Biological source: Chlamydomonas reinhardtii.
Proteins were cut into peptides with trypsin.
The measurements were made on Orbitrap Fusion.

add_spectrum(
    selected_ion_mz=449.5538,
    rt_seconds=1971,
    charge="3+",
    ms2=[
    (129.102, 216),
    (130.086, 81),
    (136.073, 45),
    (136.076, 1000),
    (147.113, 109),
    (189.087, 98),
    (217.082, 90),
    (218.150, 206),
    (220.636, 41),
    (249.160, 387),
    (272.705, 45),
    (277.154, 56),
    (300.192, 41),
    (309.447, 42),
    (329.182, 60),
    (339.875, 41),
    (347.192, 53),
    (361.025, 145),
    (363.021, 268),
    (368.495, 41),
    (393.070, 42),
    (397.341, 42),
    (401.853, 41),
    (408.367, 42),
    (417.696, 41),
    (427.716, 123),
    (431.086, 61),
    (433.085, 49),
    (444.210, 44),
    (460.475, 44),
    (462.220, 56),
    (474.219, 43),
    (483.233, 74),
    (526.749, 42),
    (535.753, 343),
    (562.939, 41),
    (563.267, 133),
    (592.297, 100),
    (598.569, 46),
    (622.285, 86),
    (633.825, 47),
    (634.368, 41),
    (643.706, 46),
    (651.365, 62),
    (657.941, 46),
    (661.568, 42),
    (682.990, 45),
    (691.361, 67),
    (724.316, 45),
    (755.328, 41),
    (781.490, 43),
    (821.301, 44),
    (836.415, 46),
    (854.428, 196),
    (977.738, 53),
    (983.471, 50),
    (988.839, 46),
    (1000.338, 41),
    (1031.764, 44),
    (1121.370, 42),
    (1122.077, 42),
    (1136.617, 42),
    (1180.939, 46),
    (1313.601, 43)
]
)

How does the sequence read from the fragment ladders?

The precursor sits at m/z 449.5538 with charge 3+, so the neutral mass is 1345.640 Da.

y series | from C-terminus | start H2O + H+ (19.018):
y1 147.113: +128.095 = K
y2 218.150: +71.037 = A
y3 347.192: +129.042 = E
y4 462.220: +115.028 = D
y5 563.267: +101.047 = T
y6 691.361: +128.094 = K
y7 854.428: +163.067 = Y
y8 983.471: +129.043 = E
Delta mass, final y ion to intact peptide (MH+): 363.18 = an open gap

The steps fix [363.18 Da]EYKTDEAK, where a mass stands for residues that they leave open.

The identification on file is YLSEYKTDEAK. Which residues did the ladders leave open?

363.18 Da is YLS, whose residues add up to 363.179.
The whole peptide comes to 1345.640 Da, against 1345.640 measured.

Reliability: 99%
Explained peaks:
129.10,y(1)-H2O
130.09,y(1)-NH3
136.08,Imm-Y
147.11,y(1)
189.09,int. SE-CO
217.08,int. SE
218.15,y(2)
249.16,a(2)
277.15,b(2)
329.18,y(3)-H2O
347.19,y(3)
427.72,y(7)++
444.21,y(4)-H2O
462.22,y(4)
474.22,int. KTDE
483.23,y(8)-H2O++
526.75,y(9)-H2O++
535.75,y(9)++
563.27,y(5)
592.30,y(10)++
691.36,y(6)
836.42,y(7)-H2O
854.43,y(7)
983.47,y(8)